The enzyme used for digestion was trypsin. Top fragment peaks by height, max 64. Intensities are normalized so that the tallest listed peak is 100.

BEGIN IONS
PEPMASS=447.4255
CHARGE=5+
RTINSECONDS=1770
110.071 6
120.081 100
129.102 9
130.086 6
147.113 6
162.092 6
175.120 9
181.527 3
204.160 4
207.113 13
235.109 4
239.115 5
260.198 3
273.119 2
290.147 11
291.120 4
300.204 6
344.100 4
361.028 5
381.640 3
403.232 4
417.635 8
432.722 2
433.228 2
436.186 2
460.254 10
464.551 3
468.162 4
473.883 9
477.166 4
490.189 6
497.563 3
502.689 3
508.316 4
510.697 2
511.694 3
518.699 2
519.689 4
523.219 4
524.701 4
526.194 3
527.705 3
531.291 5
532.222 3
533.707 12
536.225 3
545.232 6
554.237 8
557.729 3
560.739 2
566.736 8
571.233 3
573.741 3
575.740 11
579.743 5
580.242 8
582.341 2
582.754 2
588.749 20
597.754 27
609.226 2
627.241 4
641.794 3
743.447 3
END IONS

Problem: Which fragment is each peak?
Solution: 110.071 H immonium | 120.081 F immonium | 175.120 y1 | 239.115 b2 | 273.119 y2-NH3 | 290.147 y2 | 403.232 y3 | 460.254 y4 | 473.883 b13 3+ | 497.563 b14 3+ | 526.194 b5 | 531.291 y5 | 609.226 b6-H2O | 627.241 b6 | 641.794 b12 2+ | 743.447 y7

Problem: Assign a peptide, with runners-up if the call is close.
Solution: THDDGTPEKPFGHALVAGIDR (secure, 99%)

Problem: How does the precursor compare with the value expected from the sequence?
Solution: m/z calculated: 447.4257. Resulting error: -0.5 ppm.

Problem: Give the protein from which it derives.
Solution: 60S ribosomal protein L27 (RpL27, Q9VBN5), residues 28 to 48.